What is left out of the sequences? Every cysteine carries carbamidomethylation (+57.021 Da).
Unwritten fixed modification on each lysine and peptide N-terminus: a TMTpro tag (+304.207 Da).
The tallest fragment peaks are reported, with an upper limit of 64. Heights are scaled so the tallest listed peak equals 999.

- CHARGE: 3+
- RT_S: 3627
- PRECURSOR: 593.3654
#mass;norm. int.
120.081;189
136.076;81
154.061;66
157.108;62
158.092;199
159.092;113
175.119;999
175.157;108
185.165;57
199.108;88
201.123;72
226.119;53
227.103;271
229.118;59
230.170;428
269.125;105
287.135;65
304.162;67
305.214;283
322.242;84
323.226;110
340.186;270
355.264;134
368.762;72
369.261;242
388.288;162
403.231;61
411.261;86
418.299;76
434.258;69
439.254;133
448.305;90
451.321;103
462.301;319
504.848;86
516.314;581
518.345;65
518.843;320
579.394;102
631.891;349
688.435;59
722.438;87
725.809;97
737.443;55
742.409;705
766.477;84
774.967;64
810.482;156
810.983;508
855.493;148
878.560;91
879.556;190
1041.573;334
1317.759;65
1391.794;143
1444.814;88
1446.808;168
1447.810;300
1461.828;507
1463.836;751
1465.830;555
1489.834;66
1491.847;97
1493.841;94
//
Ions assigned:
y1 +R 175.119
y2 +E 304.162
y3 +V 403.231
y4 +L 516.314
y6 +PE 742.409
y7 +L 855.493
y8 +W 1041.573
b1(2+) +K 369.261
b2(2+) +W 462.301
b3(2+) +L 518.843
b5(2+) +PE 631.891
b6(2+) +L 688.435
y1-H2O 157.108
y1-NH3 158.092
y2-NH3 287.135
internal LPE 340.186
internal PELV 439.254
W immonium 159.092
whole tag 305.214
Proposed sequence: KWLPELVER (confidence 0.99)
PTMs: only the fixed ones | Formula: C71[13C]14H138N16[15N]4O20 | Precursor mass error: -0.2 ppm | Intensity explained: 43% | Backbone bonds with an ion: 7 of 8 | From protein: Methylmalonate-semialdehyde/malonate-semialdehyde dehydrogenase [acylating], mitochondrial (Aldh6a1, Q02253) | Organism: Rattus norvegicus | Observed mass: 1777.074 Da

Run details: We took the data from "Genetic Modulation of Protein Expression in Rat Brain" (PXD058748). Sample source (organism): Rattus norvegicus. The sample: material: whole brain. Digestion: trypsin. Fragmentation: HCD; instrument: Orbitrap Fusion.